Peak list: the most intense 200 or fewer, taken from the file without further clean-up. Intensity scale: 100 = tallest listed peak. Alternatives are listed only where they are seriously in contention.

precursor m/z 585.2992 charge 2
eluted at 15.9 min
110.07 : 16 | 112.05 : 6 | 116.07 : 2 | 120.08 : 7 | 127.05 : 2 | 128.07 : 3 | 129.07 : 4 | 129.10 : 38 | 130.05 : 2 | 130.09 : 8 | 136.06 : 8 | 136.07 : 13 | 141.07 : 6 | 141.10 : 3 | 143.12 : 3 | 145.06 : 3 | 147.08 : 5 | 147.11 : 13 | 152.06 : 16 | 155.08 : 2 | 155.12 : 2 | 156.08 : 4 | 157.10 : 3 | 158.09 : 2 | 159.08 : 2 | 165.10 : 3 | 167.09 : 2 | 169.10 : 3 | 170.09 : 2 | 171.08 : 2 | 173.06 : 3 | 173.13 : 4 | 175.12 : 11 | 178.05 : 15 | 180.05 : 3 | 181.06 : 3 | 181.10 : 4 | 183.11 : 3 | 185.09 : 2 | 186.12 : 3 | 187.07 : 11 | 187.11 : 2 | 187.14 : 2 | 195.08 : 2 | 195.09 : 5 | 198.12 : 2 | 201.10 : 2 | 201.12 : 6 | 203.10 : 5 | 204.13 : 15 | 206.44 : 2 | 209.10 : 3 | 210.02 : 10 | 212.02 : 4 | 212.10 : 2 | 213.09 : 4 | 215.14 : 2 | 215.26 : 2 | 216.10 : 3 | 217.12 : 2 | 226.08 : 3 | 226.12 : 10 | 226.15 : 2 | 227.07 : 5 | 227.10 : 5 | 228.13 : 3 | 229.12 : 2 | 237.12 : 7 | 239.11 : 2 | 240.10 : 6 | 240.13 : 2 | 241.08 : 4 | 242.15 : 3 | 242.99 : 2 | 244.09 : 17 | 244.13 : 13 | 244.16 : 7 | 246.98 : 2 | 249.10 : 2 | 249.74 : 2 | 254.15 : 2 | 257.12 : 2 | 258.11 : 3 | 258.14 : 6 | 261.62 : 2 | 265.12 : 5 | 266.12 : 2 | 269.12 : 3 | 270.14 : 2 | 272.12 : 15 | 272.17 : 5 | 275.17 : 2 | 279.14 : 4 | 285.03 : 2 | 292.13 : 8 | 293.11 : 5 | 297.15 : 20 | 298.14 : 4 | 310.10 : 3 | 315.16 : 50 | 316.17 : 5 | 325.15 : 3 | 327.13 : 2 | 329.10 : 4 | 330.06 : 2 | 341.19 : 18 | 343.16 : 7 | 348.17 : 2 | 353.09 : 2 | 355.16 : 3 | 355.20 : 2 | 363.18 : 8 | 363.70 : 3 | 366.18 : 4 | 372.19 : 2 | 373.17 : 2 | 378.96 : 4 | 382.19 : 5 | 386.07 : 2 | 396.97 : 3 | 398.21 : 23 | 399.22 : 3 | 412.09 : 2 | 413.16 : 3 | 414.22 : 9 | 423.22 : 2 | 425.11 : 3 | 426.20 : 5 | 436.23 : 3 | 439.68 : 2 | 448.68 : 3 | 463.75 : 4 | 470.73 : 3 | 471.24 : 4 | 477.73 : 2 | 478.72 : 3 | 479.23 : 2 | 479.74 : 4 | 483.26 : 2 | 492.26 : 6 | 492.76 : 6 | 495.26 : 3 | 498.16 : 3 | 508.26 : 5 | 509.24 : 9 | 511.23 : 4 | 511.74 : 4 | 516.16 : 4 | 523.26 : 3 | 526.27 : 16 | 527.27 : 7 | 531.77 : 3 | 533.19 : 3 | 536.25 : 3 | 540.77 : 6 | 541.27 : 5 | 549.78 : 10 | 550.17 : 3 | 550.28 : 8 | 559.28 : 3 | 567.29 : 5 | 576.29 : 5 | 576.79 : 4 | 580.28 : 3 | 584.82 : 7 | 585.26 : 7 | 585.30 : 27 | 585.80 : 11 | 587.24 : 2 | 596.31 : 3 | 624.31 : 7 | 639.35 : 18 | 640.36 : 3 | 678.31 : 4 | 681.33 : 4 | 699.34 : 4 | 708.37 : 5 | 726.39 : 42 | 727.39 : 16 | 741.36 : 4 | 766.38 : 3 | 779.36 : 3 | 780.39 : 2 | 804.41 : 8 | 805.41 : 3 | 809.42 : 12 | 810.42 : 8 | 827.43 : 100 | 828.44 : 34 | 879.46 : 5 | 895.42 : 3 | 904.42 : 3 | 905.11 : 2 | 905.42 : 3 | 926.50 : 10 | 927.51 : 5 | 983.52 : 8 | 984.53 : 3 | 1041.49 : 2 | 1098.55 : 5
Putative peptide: AN[Deamidated]GVTSIQGHGK (0.99)
Modifications: deamidation on N2
Elemental formula: C48H80N16O18
Theoretical neutral mass: 1168.5837 Da
Mass error: +0.2 ppm
Explained intensity: 54%
Cleavages seen: 11 of 11
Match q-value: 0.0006
Precursor neutral mass: 1168.584 Da
Order not fixed by the main ion series: none
Ion assignments: 110.07 is imm(H); 129.10 is y1-H2O; 130.09 is y1-NH3; 145.06 is int. N[Deamidated]G-CO; 147.11 is y1; 157.10 is int. GV; 159.08 is a2; 167.09 is int. GH-CO; 173.06 is int. N[Deamidated]G; 173.13 is int. VT-CO; 183.11 is int. VT-H2O; 186.12 is y2-H2O; 187.07 is b2; 187.11 is y2-NH3; 195.09 is int. GH; 201.12 is int. VT; 204.13 is y2; 216.10 is a3; 226.08 is b3-H2O; 227.07 is b3-NH3; 240.13 is int. GVT-H2O; 242.15 is int. IQ; 244.09 is b3; 258.14 is int. GVT; 272.12 is int. N[Deamidated]GV; 315.16 is a4; 316.17 is a4+i; 325.15 is b4-H2O; 341.19 is y3; 343.16 is b4; 363.70 is y7²⁺; 373.17 is int. N[Deamidated]GVT; 398.21 is y4; 399.22 is y4+i; 414.22 is y8²⁺; 426.20 is b5-H2O; 436.23 is int. IQGH; 463.75 is y9²⁺; 483.26 is y10-H2O²⁺; 492.26 is y10²⁺; 492.76 is y10²⁺+i; 509.24 is y5-NH3; 526.27 is y5; 527.27 is y5+i; 540.77 is y11-H2O²⁺; 541.27 is y11-H2O²⁺+i; 549.78 is y11²⁺; 550.28 is y11²⁺+i; 576.29 is precursor-H2O²⁺; 576.79 is precursor-H2O²⁺+i; 639.35 is y6; 640.36 is y6+i; 708.37 is y7-H2O; 726.39 is y7; 727.39 is y7+i; 809.42 is y8-H2O; 810.42 is y8-H2O+i; 827.43 is y8; 828.44 is y8+i; 926.50 is y9; 927.51 is y9+i; 983.52 is y10; 984.53 is y10+i; 1098.55 is y11

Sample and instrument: Digestion of the proteins employed trypsin. The peptide ions were fragmented by HCD; the mass spectrometer was Orbitrap Fusion Lumos.